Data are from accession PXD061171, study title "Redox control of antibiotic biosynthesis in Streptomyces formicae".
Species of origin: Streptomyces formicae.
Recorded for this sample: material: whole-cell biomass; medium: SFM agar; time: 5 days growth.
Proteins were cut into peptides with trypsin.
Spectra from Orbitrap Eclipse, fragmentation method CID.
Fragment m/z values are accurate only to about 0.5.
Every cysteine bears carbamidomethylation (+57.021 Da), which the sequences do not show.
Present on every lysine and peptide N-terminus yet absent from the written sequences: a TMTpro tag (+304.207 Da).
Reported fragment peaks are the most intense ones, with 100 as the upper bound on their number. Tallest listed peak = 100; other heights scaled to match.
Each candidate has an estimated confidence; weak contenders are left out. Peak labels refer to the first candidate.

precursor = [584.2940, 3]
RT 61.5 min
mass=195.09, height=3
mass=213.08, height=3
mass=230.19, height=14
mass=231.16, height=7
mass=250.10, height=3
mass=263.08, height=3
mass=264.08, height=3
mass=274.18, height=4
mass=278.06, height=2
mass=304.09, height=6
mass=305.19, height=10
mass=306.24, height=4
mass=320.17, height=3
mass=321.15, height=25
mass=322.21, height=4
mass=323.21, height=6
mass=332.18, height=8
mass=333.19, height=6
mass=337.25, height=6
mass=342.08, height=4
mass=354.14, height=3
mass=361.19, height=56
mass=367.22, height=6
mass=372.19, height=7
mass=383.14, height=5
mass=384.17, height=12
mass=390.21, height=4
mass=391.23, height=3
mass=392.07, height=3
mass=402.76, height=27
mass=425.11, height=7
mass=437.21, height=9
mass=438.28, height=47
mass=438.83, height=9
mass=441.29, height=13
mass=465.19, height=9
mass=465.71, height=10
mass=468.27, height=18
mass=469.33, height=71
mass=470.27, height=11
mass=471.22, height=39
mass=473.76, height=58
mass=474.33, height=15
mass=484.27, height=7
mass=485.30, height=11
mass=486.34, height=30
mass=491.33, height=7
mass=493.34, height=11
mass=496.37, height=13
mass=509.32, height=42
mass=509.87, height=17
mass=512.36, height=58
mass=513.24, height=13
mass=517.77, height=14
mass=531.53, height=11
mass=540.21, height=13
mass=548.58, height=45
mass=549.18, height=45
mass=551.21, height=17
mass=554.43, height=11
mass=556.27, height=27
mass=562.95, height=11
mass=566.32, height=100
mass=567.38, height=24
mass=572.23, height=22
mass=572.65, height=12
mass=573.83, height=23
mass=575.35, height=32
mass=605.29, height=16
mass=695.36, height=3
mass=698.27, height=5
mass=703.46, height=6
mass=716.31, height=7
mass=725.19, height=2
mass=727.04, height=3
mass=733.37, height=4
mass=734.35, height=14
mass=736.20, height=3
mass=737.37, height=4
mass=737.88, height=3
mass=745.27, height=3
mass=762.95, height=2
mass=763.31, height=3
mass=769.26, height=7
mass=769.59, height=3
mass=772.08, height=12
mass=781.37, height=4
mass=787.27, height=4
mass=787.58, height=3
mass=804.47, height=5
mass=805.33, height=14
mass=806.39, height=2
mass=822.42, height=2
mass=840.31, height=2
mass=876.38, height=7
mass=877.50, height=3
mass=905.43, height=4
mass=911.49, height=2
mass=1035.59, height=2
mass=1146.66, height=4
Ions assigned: y3+ (278.06), b6++ (438.28), b7++ (473.76), b8++ (509.32), b9++ (573.83), y6+ (605.29), b4+ (733.37), y7+ (734.35), b13-H2O++ (772.08), b5+ (804.47), y8+ (805.33), y8+ isotope (806.39), y9+ (876.38), y9+ isotope (877.50), b9+ (1146.66)
Putative peptide: DLAEAAAAEPETSTA
ID confidence: probable, 90%
Theoretical neutral mass: 1749.8593 Da; Precursor mass error: +0.5 ppm; Matched intensity: 19%; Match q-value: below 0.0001; Source protein: S-adenosylhomocysteine deaminase, Methylthioadenosine deaminase (KY5_1475, A0A291Q4R5); Residues: 437-451; Taxon: Streptomyces formicae; Neutral mass: 1749.860 Da; Residues the ladder does not order: D1-E4, P10-T12, S13-A15